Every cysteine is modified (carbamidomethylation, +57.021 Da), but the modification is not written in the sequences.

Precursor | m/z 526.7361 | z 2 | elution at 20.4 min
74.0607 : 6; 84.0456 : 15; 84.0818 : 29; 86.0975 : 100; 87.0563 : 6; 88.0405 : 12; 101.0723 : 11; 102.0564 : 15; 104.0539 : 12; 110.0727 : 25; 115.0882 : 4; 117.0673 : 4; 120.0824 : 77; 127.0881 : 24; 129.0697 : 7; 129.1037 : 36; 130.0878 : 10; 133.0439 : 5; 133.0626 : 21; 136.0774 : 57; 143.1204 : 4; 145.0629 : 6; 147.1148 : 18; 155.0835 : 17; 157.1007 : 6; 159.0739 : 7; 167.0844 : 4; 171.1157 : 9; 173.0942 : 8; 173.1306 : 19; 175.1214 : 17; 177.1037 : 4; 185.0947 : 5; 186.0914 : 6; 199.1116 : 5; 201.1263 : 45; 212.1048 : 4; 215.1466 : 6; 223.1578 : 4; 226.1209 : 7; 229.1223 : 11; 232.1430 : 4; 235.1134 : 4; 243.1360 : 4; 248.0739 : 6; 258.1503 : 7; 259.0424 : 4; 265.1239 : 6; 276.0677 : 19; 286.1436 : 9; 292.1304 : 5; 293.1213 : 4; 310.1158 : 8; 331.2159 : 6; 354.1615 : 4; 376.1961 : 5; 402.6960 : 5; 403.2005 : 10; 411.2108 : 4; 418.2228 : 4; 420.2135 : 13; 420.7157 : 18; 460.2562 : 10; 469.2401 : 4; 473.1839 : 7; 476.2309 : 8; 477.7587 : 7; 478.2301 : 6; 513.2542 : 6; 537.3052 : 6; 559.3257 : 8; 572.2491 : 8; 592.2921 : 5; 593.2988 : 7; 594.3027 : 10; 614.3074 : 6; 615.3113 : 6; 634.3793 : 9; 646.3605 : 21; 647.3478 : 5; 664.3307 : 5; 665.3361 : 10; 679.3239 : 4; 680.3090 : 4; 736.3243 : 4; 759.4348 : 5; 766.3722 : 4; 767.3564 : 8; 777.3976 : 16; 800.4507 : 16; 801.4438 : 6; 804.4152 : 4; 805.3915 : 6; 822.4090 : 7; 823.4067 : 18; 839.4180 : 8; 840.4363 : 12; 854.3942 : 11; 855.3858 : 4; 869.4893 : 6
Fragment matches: {"y1": 175.12, "y2": 232.14, "y3": 331.22, "y4": 460.26, "y5": 559.33, "y6": 646.36, "y7": 777.40, "b2": 276.07, "a1": 88.04, "a2": 248.07, "Imm-E-H2O": 84.05, "Imm-E": 102.06, "Imm-M": 104.05, "Imm-C(cam)": 133.04}
What it could be:
1. DCMSVEVGR (prob. 90%)
PTMs: only the fixed ones
Formula: C40H69N13O16S2
Theoretical neutral mass: 1051.4427 Da
Cleavages seen: 7 of 8
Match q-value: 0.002
Stretches of unproven order: D1-C2

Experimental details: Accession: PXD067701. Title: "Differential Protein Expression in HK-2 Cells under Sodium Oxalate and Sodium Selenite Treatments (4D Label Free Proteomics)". Organism(s): Homo sapiens. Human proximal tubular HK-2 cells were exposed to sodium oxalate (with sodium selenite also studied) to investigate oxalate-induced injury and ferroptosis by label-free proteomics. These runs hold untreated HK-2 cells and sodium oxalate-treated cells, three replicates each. Sample details: strain: HK-2; material: cells; treatment: sodium oxalate. Proteins were digested with trypsin. Run on Q Exactive, fragmented with HCD.